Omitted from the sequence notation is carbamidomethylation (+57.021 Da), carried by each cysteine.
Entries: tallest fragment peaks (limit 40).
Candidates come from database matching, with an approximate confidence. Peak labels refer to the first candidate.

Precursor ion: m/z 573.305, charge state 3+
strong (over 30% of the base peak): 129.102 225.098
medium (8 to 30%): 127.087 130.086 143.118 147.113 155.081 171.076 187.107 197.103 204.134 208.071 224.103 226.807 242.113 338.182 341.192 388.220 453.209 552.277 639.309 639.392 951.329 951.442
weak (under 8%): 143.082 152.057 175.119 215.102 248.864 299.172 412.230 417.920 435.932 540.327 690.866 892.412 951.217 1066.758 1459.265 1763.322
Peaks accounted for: {"147.113": "y1 +K", "204.134": "y2 +G", "341.192": "y3 +H", "412.230": "y4 +A", "540.327": "y5 +K", "639.392": "y6 +V", "690.866": "y14 2+", "225.098": "b2 +SH", "338.182": "b3 +I", "453.209": "b4 +D", "552.277": "b5 +V", "639.309": "b6 +S", "129.102": "y1-H2O", "130.086": "y1-NH3", "187.107": "y2-NH3", "197.103": "a2", "127.087": "int. PG-CO", "155.081": "int. PG", "215.102": "int. DV", "224.103": "int. SPG-H2O", "242.113": "int. SPG", "299.172": "int. AQV"}
Best match: SHIDVSPGSAQVKAHGK
Confidence: very strong, 99%
PTMs: none
Calculated monoisotopic mass: 1716.8907 Da
Matched intensity: 68%
Bond coverage: 11 of 16
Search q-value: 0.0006
Precursor neutral mass: 1716.893 Da
Specificity: one end was not made by the enzyme
Stretches of unproven order: S1-H2, P7-Q11

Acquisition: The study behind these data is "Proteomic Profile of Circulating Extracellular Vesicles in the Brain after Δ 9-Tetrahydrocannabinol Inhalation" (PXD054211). Organism of origin: Rattus norvegicus. The study asks whether inhaled delta-9-tetrahydrocannabinol (THC) changes the protein cargo of extracellular vesicles circulating in rat cerebrospinal fluid. Male and female rats received acute (single 1 h session) or chronic (14 days) aerosolized THC or vehicle; CSF from 3 rats of the same sex and treatment was pooled per sample and EVs were analysed by label-free proteomics. Proteins were cut into peptides with trypsin. Spectra were acquired on Q Exactive HF-X.